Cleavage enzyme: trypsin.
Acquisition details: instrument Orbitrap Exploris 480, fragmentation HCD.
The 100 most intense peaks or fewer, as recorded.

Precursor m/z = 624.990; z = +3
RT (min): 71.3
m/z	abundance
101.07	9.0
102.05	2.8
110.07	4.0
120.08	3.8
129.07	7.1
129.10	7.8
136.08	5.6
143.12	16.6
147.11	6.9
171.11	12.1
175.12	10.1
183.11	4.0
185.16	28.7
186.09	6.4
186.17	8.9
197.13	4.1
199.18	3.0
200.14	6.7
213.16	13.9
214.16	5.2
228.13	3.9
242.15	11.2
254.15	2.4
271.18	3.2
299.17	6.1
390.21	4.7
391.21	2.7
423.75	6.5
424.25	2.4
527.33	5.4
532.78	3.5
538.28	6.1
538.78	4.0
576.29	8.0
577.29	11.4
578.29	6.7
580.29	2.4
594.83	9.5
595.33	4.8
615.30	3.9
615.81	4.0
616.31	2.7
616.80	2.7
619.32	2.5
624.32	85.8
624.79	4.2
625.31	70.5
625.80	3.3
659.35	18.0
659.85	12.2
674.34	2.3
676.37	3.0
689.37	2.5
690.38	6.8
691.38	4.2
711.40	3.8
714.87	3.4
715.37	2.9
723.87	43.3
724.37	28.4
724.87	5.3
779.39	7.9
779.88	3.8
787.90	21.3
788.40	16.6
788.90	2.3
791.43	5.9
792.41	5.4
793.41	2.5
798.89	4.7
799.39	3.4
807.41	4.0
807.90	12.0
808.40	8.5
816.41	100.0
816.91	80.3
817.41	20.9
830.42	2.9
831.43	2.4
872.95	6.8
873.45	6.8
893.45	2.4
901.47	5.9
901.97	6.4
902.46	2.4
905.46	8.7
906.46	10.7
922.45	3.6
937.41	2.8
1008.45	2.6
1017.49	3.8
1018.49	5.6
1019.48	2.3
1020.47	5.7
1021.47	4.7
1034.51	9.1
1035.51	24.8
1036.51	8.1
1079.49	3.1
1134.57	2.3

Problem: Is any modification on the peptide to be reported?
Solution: No, none to report.

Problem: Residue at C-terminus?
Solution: Arginine, R.

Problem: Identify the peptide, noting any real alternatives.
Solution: AGLGQEELNDRYPLAAR
P(correct): 0.99

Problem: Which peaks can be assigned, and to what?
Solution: {"101.07": "a2+", "102.05": "imm E", "129.07": "b2+", "136.08": "imm Y", "143.12": "internal GL-CO", "171.11": "internal GL", "175.12": "y1+", "186.09": "internal GQ", "200.14": "internal LN-CO", "228.13": "internal LN", "242.15": "b3+", "271.18": "a4+", "299.17": "b4+", "423.75": "y7++", "424.25": "y7++ 13C", "527.33": "y5+", "538.28": "y9++", "538.78": "y9++ 13C", "594.83": "y10++", "595.33": "y10++ 13C", "619.32": "precursor-NH3+++", "659.35": "y11++", "659.85": "y11++ 13C", "690.38": "y6+", "691.38": "y6+ 13C", "714.87": "y12-H2O++", "715.37": "y12-H2O++ 13C", "723.87": "y12++", "724.37": "y12++ 13C", "724.87": "y12++ 13C2", "779.39": "y13-NH3++", "779.88": "y13-NH3++ 13C", "787.90": "y13++", "788.40": "y13++ 13C", "788.90": "y13++ 13C2", "807.41": "y14-H2O++", "807.90": "y14-NH3++", "808.40": "y14-NH3++ 13C", "816.41": "y14++", "816.91": "y14++ 13C", "817.41": "y14++ 13C2", "872.95": "y15++", "873.45": "y15++ 13C", "901.47": "y16++", "901.97": "y16++ 13C"}